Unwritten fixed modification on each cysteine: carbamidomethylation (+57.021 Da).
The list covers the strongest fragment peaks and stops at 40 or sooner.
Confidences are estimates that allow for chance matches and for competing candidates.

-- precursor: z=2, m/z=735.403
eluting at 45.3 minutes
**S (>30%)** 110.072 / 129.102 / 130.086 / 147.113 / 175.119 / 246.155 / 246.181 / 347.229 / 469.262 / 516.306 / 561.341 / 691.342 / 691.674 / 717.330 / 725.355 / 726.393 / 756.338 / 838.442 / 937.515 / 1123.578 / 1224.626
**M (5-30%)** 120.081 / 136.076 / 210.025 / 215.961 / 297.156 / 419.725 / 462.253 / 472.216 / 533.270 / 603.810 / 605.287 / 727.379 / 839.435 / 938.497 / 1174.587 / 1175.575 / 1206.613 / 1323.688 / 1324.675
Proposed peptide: GREEGPVLVADTVK
Probability correct: 0.99
Intensity explained: 51%
Backbone bonds with an ion: 8 of 13
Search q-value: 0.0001
Matched peaks:
147.11 y1+
129.10 y1-H2O+
1123.58 b11+
838.44 b8+
726.39 prec-H2O++
130.09 y1-NH3+
937.52 b9+
347.23 y3+
246.18 y2+
469.26 b9++
725.36 b7+
1224.63 b12+
1323.69 b13+
1206.61 b12-H2O+
419.73 b8++
472.22 b4+
603.81 b12-H2O++
462.25 y4+

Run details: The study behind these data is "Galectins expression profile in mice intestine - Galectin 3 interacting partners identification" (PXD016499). The biological material was derived from Mus musculus. The sample: strain: C57BL/6; material: jejunum enterocytes. Digestion was done with trypsin. Ions fragmented via HCD.